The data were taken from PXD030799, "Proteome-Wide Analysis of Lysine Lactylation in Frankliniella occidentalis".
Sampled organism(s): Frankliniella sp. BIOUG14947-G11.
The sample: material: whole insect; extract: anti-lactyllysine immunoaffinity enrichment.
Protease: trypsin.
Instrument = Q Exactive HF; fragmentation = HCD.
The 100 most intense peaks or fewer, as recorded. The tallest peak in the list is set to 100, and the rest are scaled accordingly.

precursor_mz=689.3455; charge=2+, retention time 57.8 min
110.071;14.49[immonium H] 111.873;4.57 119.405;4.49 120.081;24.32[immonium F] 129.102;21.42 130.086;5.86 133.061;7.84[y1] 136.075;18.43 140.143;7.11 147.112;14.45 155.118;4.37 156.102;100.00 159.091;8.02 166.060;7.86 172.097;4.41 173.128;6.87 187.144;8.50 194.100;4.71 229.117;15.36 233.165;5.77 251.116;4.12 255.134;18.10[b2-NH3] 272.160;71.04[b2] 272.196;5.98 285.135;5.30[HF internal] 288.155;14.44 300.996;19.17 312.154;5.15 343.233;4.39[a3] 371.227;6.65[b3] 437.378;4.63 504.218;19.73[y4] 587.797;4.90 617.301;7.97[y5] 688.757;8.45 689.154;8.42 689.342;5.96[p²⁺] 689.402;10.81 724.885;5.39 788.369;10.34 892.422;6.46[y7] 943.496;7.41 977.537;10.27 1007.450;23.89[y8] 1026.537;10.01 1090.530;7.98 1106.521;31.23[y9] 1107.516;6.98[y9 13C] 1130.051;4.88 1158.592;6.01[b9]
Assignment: AK(+72.02)VDQFLHFSN
Posterior probability: 90%
Modifications: lactylation on K2
Elemental formula: C63H92N16O19
Monoisotopic mass: 1376.6725 Da
Mass error: +2.9 ppm
Bond coverage: 7 of 10
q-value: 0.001
Protein: Glutathione S-transferase 1 isoform X1 (LOC113214303, A0A9C6XWQ3)
Protein positions: 95-105
Order not fixed by the main ion series: A1-K2, Q5-F6, H8-F9